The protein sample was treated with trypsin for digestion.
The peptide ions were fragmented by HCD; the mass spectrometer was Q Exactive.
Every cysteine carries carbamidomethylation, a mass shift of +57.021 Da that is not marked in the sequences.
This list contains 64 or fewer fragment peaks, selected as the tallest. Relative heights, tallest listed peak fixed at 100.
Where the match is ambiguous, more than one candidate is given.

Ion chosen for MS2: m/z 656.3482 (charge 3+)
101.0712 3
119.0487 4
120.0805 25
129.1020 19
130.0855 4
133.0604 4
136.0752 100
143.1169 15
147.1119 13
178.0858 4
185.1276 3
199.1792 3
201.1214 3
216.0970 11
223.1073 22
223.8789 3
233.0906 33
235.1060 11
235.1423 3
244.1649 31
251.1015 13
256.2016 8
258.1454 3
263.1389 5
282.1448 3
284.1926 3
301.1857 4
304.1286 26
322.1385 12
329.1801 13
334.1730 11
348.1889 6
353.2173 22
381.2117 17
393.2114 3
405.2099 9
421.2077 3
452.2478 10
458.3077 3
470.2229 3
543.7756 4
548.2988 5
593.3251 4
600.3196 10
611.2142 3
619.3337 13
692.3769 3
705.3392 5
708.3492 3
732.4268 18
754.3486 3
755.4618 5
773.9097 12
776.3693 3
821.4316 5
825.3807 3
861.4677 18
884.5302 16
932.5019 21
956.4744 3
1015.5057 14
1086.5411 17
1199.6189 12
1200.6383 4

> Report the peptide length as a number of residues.
Residue count: 18.

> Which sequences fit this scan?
{"YSAVYAILAGHLDTTFPK": "99%"}

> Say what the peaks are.
mz,ion
120.0805,imm(F)
129.1020,y1-18
130.0855,y1-17
136.0752,imm(Y)
147.1119,y1
185.1276,int AI
223.1073,a2
233.0906,b2-18
235.1060,int YA
235.1423,int VY-28
244.1649,y2
251.1015,b2
263.1389,int VY
304.1286,b3-18
322.1385,b3
334.1730,int AVY
348.1889,int YAI
393.2114,a4
405.2099,int AVYA
421.2077,b4
543.7756,y10^2
593.3251,y5
600.3196,y11^2
692.3769,y13^2
708.3492,y6
773.9097,y14^2
821.4316,y7
1015.5057,y9
1086.5411,y10
1199.6189,y11